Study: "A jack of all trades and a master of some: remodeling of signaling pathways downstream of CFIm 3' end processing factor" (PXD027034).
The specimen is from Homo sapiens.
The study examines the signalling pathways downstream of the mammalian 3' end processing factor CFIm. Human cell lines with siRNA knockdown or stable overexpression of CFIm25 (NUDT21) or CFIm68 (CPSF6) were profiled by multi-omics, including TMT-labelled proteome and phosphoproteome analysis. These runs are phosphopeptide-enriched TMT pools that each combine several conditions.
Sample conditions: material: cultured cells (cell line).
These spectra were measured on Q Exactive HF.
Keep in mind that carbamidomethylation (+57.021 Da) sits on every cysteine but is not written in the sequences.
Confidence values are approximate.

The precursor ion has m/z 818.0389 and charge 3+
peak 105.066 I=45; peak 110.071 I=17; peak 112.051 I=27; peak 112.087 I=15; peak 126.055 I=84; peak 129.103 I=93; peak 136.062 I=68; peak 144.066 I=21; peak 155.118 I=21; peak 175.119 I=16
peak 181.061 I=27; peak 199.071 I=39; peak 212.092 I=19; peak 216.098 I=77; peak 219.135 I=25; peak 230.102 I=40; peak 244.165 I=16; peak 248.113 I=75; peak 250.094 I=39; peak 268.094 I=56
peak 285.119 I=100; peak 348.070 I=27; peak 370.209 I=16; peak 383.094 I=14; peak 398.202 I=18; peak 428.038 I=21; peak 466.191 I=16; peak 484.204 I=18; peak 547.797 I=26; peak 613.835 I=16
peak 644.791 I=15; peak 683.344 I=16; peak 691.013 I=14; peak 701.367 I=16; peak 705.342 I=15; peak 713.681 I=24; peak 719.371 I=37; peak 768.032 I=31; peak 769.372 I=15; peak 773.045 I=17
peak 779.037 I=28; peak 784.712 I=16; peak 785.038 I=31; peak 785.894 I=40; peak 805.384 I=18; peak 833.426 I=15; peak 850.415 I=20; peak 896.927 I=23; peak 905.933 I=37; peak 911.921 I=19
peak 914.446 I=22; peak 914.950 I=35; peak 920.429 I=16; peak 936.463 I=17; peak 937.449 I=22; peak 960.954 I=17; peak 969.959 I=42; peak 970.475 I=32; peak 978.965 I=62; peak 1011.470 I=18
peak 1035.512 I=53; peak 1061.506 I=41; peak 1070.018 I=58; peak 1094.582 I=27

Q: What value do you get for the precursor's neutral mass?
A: The neutral mass is 2451.095 Da, from (m/z − 1.00728) × 3.

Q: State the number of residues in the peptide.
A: Number of residues: 20.

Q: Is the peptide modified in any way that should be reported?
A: Yes, the peptide bears phosphorylation on S3.

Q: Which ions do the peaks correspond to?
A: 219.135: y2 | 705.342: y6 | 833.426: y7 | 613.835: y10^2+ | 785.894: y13^2+ | 850.415: y14^2+ | 914.446: y15^2+ | 978.965: y16^2+ | 1035.512: y17^2+ | 216.098: b2 | 383.094: b3 | 905.933: y15-NH3^2+ | 969.959: y16-H2O^2+ | 1070.018: y18-H3PO4^2+ | 199.071: b2-NH3 | 285.119: b3-H3PO4 | 398.202: b4-H3PO4 | 110.071: H immonium | 914.950: y15^2+ isotope | 970.475: y16-H2O^2+ isotope

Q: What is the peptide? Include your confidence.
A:
#1 SQS(ph)IEQESQEKQHKNKDETV 98%

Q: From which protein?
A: Pre-mRNA-splicing factor 38B (PRPF38B, Q5VTL8), residues 527 to 546.

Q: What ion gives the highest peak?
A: Ion b3-H3PO4 is the peak at m/z 285.119: the first 3 residues (SQS), charge 1+ after loss of phosphoric acid.